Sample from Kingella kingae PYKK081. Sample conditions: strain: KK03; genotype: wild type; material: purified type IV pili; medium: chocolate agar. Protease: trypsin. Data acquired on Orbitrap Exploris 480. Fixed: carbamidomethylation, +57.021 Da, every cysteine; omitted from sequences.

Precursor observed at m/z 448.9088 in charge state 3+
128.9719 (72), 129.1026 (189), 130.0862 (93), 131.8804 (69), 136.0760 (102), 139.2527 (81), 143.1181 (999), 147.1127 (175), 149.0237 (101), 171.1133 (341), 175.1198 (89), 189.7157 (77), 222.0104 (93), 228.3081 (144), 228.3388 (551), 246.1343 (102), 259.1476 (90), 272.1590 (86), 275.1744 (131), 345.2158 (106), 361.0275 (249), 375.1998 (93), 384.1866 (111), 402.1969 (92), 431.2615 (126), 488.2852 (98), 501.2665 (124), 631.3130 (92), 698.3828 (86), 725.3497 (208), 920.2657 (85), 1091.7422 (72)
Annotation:
* 147.11 = y1 +K
* 375.20 = y3 +NN
* 488.29 = y4 +I
* 402.20 = b4
* 501.27 = b5 +V
* 129.10 = y1-H2O
* 130.09 = y1-NH3
* 698.38 = y6-NH3
* 384.19 = b4-H2O
Peptide candidates:
  KGDTVELNINNK (0.90)
Mods: none | Monoisotopic mass: 1343.7045 Da | Explained intensity: 21% | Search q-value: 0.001 | From protein: Serralysin (NCTC10529_01671, A0AAX2J4U5) | Neutral mass: 1343.705 Da